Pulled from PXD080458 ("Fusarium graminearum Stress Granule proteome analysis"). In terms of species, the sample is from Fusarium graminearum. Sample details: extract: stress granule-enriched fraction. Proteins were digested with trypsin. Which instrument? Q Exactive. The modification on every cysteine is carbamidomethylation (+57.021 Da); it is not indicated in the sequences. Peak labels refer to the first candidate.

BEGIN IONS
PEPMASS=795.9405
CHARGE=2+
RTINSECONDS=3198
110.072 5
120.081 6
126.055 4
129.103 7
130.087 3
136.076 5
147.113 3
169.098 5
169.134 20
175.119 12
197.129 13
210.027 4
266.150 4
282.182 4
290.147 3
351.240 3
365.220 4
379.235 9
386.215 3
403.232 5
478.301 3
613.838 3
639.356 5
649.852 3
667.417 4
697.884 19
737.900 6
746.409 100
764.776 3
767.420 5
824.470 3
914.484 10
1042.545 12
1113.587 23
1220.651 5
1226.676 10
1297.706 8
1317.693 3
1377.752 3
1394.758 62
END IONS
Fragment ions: 175.12 -> y1+ +R | 290.15 -> y2+ +D | 403.23 -> y3+ +L | 639.36 -> y5+ +HV | 767.42 -> y6+ +Q | 914.48 -> y7+ +F | 1042.55 -> y8+ +Q | 1113.59 -> y9+ +A | 1226.68 -> y10+ +L | 613.84 -> y10++ | 1297.71 -> y11+ +A | 1394.76 -> y12+ +P | 697.88 -> y12++ | 746.41 -> y13++ +P | 197.13 -> b2+ +VP | 365.22 -> b4+ +PA | 478.30 -> b5+ +L | 824.47 -> b8+ +AQF | 737.90 -> y13-NH3++ | 169.13 -> a2+ | 169.10 -> int(PA) | 266.15 -> int(PPA) | 282.18 -> int(PAL) | 379.24 -> int(PPAL) | 110.07 -> immonium H | 120.08 -> immonium F
Proposed sequence: VPPALAQFQHVLDR
Certainty: firm
Mods: none
Precursor mass error: -0.9 ppm
Backbone bonds with an ion: 12 of 13
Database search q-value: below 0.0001
Protein: 60S ribosomal protein L8 (FUG_LOCUS660, A0A2H3FLG9)
Species: Gibberella zeae
Residues whose order the peaks leave open: H10-V11